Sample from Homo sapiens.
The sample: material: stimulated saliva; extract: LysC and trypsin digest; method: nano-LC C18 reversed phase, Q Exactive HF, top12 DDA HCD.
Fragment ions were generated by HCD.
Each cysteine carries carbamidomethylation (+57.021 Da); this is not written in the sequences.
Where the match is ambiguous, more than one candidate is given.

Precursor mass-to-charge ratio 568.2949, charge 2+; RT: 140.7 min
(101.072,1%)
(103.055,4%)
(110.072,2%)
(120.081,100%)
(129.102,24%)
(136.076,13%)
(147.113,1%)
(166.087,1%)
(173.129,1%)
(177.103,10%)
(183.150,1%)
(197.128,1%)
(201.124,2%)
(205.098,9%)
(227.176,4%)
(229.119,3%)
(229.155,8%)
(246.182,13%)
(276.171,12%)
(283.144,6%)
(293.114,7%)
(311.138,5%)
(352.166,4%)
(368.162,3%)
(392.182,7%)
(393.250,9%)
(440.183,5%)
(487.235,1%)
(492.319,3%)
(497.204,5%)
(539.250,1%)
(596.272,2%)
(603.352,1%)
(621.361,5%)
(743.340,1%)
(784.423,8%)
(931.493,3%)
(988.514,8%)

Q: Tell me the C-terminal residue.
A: Valine (V).

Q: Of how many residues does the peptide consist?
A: Residues: 9.

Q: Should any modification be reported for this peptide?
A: No, there is none to report.

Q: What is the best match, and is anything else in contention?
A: FGFYEVFKV
Match confidence: high

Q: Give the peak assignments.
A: y2 at 246.18; y3 at 393.25; y4 at 492.32; y5 at 621.36; y6 at 784.42; y7 at 931.49; y8 at 988.51; b2 at 205.10; b3 at 352.17; b6 at 743.34; y2-17 at 229.16; y5-18 at 603.35; a2 at 177.10; EV-28 internal at 201.12; EV internal at 229.12; FK internal at 276.17; FY-28 internal at 283.14; YE internal at 293.11; FY internal at 311.14; GFY internal at 368.16; YEV internal at 392.18; FYE internal at 440.18; GFYE internal at 497.20; FYEV internal at 539.25; immonium F at 120.08; immonium Y at 136.08

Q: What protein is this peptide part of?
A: Solute carrier family 25 member 3 (SLC25A3, Q00325), residues 138 to 146.